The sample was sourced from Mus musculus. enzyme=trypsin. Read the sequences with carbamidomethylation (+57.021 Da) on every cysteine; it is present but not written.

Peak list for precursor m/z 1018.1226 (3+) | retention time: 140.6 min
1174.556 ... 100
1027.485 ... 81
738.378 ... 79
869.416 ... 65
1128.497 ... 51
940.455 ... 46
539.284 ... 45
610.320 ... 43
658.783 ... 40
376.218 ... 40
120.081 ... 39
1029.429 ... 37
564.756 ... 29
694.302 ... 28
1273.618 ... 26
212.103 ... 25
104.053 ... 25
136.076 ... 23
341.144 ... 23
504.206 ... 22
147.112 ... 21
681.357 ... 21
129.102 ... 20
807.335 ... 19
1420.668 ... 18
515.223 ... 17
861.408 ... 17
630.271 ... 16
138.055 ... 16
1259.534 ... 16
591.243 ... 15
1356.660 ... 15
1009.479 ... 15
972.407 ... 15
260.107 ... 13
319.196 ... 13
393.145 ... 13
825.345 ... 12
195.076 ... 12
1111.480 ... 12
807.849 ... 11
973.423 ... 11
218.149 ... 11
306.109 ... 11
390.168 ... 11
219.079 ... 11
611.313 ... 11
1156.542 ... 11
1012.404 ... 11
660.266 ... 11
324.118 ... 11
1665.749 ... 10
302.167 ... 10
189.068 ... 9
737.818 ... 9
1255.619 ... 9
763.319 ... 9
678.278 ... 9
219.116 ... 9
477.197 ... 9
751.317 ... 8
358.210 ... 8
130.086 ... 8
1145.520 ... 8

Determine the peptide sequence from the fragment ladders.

The precursor at m/z 1018.1226 with charge 3+ has a neutral mass of 3051.346 Da.

Beginning at water plus a proton (19.018), read the y ions from the C-terminus:
y1 147.112: +128.094 = K
y2 218.149: +71.037 = A
y3 319.196: +101.047 = T
y4 376.218: +57.022 = G
y5 539.284: +163.066 = Y
y6 610.320: +71.036 = A
y7 681.357: +71.037 = A
y8 738.378: +57.021 = G
y9 869.416: +131.038 = M
y10 940.455: +71.039 = A
y11 1027.485: +87.030 = S
y12 1174.556: +147.071 = F
y13 1273.618: +99.062 = V
y14 1420.668: +147.050 = M(+15.99)
The whole peptide (MH+) lies 1631.69 above the last y ion, matching a stretch that the mass alone does not identify

In the b series, reading runs from the N-terminus and begins at a proton (1.007):
b2 212.103: +211.096 = a gap, perhaps N + P
b3 341.144: +129.041 = E
b4 504.206: +163.062 = Y
b5 591.243: +87.037 = S
b6 678.278: +87.035 = S
b7 825.345: +147.067 = F
b8 972.407: +147.062 = F
b9 1029.429: +57.022 = G
b10 1128.497: +99.068 = V
b11 1259.534: +131.037 = M

Joining the ladders at b 1259.534 and y 1420.668: 373.16 = a stretch that the mass alone does not identify

Reading, N- to C-terminus: {211.096}EYSSFFGVM{373.16}M[Oxidation]VFSAMGAAYGTAK (unresolved stretches are given as masses).

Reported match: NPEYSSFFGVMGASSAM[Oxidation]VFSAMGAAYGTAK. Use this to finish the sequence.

- NP: calculated 211.096, observed 211.096
- GASSA: calculated 373.160, observed 373.16
Its calculated mass is 3051.345 Da, and the precursor gives 3051.346.

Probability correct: 95%
Matched peaks:
104.053: imm(M)
120.081: imm(F)
129.102: y1-H2O
130.086: y1-NH3
136.076: imm(Y)
147.112: y1
189.068: internal MG
195.076: b2-NH3
212.103: b2
218.149: y2
219.079: internal AM[Oxidation]
260.107: internal MGA
302.167: y3-NH3
306.109: internal SAM[Oxidation]
319.196: y3
324.118: b3-NH3
341.144: b3
358.210: y4-H2O
376.218: y4
390.168: internal PEY
393.145: internal SSAM[Oxidation]
477.197: internal PEYS
504.206: b4
539.284: y5
591.243: b5
610.320: y6
660.266: b6-H2O
678.278: b6
681.357: y7
738.378: y8
807.335: b7-H2O
825.345: b7
869.416: y9
940.455: y10
972.407: b8
1009.479: y11-H2O
1012.404: b9-NH3
1027.485: y11
1029.429: b9
1111.480: b10-NH3
1128.497: b10
1156.542: y12-H2O
1174.556: y12
1255.619: y13-H2O
1259.534: b11
1273.618: y13
1356.660: y14-CH4SO
1420.668: y14
1665.749: y17